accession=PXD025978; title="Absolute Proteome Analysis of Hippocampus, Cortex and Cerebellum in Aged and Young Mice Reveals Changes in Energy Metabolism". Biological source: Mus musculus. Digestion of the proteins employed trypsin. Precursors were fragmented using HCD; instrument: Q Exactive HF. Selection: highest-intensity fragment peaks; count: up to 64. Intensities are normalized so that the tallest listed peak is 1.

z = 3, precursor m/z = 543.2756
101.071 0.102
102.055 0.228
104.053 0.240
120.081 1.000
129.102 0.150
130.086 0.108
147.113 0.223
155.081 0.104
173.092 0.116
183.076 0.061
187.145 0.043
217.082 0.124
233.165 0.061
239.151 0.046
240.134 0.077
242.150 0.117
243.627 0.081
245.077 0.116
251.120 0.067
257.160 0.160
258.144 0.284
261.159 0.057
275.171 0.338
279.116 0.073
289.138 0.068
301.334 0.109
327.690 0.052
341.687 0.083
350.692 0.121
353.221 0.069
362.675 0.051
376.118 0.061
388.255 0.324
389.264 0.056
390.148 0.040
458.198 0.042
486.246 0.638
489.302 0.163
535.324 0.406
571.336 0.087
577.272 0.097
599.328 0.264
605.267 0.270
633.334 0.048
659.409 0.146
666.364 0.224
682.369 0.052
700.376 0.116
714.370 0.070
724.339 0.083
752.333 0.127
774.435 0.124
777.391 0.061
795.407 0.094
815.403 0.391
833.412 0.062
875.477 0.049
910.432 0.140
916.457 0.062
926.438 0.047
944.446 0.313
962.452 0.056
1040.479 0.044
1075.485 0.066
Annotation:
- 147.113: y1 +K
- 275.171: y2 +Q
- 388.255: y3 +L
- 535.324: y4 +F
- 666.364: y5 +M
- 795.407: y6 +E
- 910.432: y7 +D
- 714.370: y11^2
- 833.412: b7
- 962.452: b8 +E
- 129.102: y1-H2O
- 130.086: y1-NH3
- 257.160: y2-H2O
- 258.144: y2-NH3
- 777.391: y6-H2O
- 183.076: b2-H2O
- 486.246: b4-H2O
- 243.627: b4-H2O^2
- 599.328: b5-H2O
- 700.376: b6-H2O
- 350.692: b6-H2O^2
- 815.403: b7-H2O
- 944.446: b8-H2O
- 1075.485: b9-H2O
- 102.055: a1
- 173.092: a2
- 217.082: int. TD
- 233.165: int. FL-CO
- 242.150: int. LQ
- 245.077: int. DE
- 251.120: int. MF-CO
- 261.159: int. FL
- 279.116: int. MF
- 376.118: int. DEM
- 101.071: immonium Q
- 104.053: immonium M
- 120.081: immonium F
Interpretation: EAFRLTDEMFLQK
Confidence: very strong
Modifications: none | Error: -1.6 ppm | Intensity explained: 76% | Bonds covered: 8 of 12 | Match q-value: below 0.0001 | Order not fixed by the main ion series: E1-A2, F3-T6